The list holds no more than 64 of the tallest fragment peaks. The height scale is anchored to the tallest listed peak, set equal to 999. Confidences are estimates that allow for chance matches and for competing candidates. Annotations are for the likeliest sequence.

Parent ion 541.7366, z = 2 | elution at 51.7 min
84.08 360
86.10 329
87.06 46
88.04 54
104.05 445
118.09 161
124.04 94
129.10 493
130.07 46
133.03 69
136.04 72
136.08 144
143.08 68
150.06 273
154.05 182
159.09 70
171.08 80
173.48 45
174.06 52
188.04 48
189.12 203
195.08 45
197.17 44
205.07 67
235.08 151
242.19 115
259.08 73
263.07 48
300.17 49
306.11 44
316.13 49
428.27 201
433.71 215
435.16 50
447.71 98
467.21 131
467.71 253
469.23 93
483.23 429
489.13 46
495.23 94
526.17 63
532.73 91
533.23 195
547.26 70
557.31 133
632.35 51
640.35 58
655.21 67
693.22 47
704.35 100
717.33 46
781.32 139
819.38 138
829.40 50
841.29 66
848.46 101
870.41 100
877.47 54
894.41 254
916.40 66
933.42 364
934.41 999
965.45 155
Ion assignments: 150.06 y1, 526.17 y4, 655.21 y5, 841.29 y6, 242.19 b2, 428.27 b3, 557.31 b4, 704.35 b5, 819.38 b6, 933.42 b7, 467.21 b7²⁺, 640.35 b5-CH4SO, 916.40 b7-NH3, 532.73 prec-H2O²⁺, 533.23 prec-NH3²⁺, 84.08 K-NH3 immonium, 86.10 L/I immonium, 87.06 N immonium, 88.04 D immonium, 104.05 M immonium, 159.09 W immonium
Match: KLWEM(ox)DNM [0.99]
Modified residues: oxidation on M5; Theoretical neutral mass: 1081.4573 Da; Explained intensity: 37%; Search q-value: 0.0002; Precursor neutral mass: 1081.459 Da; Order not fixed by the main ion series: K1-L2

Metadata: The origin of the sample is Homo sapiens. A protease was not used on the sample before the peptides were measured. The mass spectrometer used was Orbitrap Fusion, with HCD as the fragmentation method.